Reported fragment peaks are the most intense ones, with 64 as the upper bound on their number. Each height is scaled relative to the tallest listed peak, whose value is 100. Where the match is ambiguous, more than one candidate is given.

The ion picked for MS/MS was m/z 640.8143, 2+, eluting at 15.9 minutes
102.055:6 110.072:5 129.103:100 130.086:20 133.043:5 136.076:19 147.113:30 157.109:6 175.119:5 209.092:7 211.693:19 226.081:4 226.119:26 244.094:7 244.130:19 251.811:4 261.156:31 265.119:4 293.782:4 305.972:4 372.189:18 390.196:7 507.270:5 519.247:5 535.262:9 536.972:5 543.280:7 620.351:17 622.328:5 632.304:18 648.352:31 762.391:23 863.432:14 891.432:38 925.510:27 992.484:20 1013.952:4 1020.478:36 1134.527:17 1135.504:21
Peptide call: RSQYINEENK (confidence 99%)
PTMs: none
Precursor mass error: -1.3 ppm
Cleavages seen: 6 of 9
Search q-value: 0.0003
Species: Clostridioides difficile
Neutral mass: 1279.614 Da
Order not fixed by the main ion series: R1-Y4
Fragment ions: imm E 102.06; y1-H2O 129.10; y1-NH3 130.09; imm Y 136.08; y1 147.11; int. NE-H2O 226.08; int. NE 244.09; y2-NH3 244.13; y2 261.16; y3-H2O 372.19; y3 390.20; a4 507.27; y4 519.25; b4 535.26; a5 620.35; prec-NH3++ 632.30; b5 648.35; b6 762.39; b7 891.43; a8 992.48; b8 1020.48; b9 1134.53

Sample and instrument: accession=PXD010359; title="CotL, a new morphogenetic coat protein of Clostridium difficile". The sample was sourced from Clostridioides difficile 630. Sample details: strain: 630; material: spores; extract: total spore proteins, urea 8 M. Enzyme: trypsin. Measured on Q Exactive HF (HCD).